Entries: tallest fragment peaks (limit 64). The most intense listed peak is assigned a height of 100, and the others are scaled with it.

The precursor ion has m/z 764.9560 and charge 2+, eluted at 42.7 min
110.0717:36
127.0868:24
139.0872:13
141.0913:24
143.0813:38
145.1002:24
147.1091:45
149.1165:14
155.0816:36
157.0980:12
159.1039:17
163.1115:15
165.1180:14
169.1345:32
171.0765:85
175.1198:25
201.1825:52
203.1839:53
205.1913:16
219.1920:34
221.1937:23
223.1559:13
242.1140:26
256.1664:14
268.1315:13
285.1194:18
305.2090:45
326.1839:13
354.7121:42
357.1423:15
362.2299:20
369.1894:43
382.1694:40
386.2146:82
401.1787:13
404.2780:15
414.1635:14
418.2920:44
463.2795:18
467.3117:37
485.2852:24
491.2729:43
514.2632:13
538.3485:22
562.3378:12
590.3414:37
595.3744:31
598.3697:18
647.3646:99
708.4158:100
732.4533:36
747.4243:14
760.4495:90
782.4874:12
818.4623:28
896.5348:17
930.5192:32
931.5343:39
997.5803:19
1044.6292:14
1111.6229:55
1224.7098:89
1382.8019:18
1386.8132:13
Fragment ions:
386.2146 y4
1111.6229 y11
418.2920 b1
369.1894 y4-17
931.5343 b6
818.4623 b5
175.1198 y1
485.2852 y5
997.5803 y10
598.3697 y6
896.5348 y9
747.4243 b4
1044.6292 b7
401.1787 int. NTNA
782.4874 y8
Shortlist:
1) (+304.21)-LNTNALIVPGGR - 99%
Modifications: an iTRAQ 8-plex tag on the N-terminus; Molecular formula: C60[13C]7H117N20[15N]O19; Monoisotopic mass: 1527.9040 Da; Error: -4.3 ppm; Intensity explained: 22%; Observed mass: 1527.897 Da; Order taken from the database: P9-G11

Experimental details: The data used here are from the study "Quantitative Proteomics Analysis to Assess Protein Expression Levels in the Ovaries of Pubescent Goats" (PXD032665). The specimen is from Capra hircus. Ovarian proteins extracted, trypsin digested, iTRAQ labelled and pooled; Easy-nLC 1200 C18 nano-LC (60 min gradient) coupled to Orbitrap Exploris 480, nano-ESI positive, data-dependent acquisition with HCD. Sample details: strain: Anhui white goat; material: ovary; itraq mix: prepubertal and pubertal ovaries. Proteolytic enzyme: trypsin.